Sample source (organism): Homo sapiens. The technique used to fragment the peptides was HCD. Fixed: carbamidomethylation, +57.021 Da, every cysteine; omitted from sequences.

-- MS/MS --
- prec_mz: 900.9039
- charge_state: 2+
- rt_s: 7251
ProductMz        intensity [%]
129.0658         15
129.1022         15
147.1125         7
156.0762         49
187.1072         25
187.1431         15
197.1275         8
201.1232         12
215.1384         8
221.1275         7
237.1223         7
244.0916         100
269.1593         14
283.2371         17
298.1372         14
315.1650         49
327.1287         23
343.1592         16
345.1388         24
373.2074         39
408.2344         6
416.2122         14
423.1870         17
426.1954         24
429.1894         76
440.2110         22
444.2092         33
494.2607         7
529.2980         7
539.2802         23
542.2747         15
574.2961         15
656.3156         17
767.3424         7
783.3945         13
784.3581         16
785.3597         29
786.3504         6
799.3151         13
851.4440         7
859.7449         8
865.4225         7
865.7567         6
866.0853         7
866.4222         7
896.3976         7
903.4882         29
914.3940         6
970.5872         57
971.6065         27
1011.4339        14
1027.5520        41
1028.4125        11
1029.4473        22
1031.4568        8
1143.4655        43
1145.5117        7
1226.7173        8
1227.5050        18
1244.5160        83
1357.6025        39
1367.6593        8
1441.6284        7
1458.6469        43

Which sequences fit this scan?
GADVTLTDNEENICLH, 99%

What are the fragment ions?
b2 129.0658, y1 156.0762, TL-CO internal 187.1431, TL-H2O internal 197.1275, VT internal 201.1232, TL internal 215.1384, b3 244.0916, y2 269.1593, a4 315.1650, b4 343.1592, a5 416.2122, b5-H2O 426.1954, y3 429.1894, b5 444.2092, b6-H2O 539.2802, y4 542.2747, y5 656.3156, y6-H2O 767.3424, y6 785.3597, y7-H2O 896.3976, y7 914.3940, y9 1143.4655, y10-NH3 1227.5050, y10 1244.5160, y11 1357.6025, y12-NH3 1441.6284, y12 1458.6469

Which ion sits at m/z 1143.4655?
That's y9 at m/z 1143.4655, in other words the last 9 residues (DNEENICLH), charge 1+.

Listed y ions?
y1, y2, y3, y4, y5, y6, y7, y9, y10, y11 and y12.